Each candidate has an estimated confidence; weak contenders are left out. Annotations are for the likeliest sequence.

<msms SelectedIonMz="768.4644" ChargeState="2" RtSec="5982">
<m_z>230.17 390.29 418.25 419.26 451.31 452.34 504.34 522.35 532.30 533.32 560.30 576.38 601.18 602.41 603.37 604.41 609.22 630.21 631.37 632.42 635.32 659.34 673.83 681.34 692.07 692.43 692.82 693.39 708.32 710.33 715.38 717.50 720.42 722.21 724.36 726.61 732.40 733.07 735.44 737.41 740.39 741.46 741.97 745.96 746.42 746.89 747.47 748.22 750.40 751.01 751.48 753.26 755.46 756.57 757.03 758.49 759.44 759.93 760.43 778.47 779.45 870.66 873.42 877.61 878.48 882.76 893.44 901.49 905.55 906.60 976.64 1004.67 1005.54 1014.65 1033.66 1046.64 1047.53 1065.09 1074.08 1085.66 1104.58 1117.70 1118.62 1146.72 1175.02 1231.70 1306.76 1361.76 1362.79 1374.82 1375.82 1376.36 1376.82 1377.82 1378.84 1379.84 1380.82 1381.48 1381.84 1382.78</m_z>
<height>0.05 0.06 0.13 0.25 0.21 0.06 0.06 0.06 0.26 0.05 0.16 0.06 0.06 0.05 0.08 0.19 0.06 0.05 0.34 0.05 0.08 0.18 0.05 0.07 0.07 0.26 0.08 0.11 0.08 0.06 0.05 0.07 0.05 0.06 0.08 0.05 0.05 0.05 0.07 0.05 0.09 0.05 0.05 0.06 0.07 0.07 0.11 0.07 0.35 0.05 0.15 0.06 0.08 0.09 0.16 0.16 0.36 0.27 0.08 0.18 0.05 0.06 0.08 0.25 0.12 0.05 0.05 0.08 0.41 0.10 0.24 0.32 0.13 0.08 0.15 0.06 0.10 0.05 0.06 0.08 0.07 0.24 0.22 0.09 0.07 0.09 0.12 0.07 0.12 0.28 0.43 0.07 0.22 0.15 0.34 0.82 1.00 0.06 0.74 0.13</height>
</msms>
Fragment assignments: {"y3 +SQR": 390.29, "y5 +GL": 560.30, "y6 +V": 659.34, "y7 +V": 758.49, "y8 +F": 905.55, "y9 +V": 1004.67, "y10 +L": 1117.70, "b1 +(tmtpro)-N": 419.26, "b2 +L": 532.30, "b3 +V": 631.37, "b4 +F": 778.47, "b5 +V": 877.61, "b6 +V": 976.64, "b7 +G": 1033.66, "b8 +L": 1146.72, "b10 +SQ": 1361.76, "y7-H2O": 740.39, "a2": 504.34, "a3": 603.37, "prec-H2O++": 759.44, "b2 isotope": 533.32, "b3 isotope": 632.42, "b4 isotope": 779.45, "b5 isotope": 878.48, "y8 isotope": 906.60, "y9 isotope": 1005.54}
Call: (tmtpro)-NLVFVVGLSQR, probability 0.99
Mods: a TMTpro tag on the N-terminus; Matched intensity: 31%; Cleavages seen: 9 of 10; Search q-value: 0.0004; Source protein: CCR4-NOT transcription complex subunit 4 (CNOT4, O95628); Organism: Homo sapiens; Residues the ladder does not order: S9-Q10

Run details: Sample from Homo sapiens. Digested with trypsin. Fragmentation by CID. Fragment tolerance: 0.5 m/z.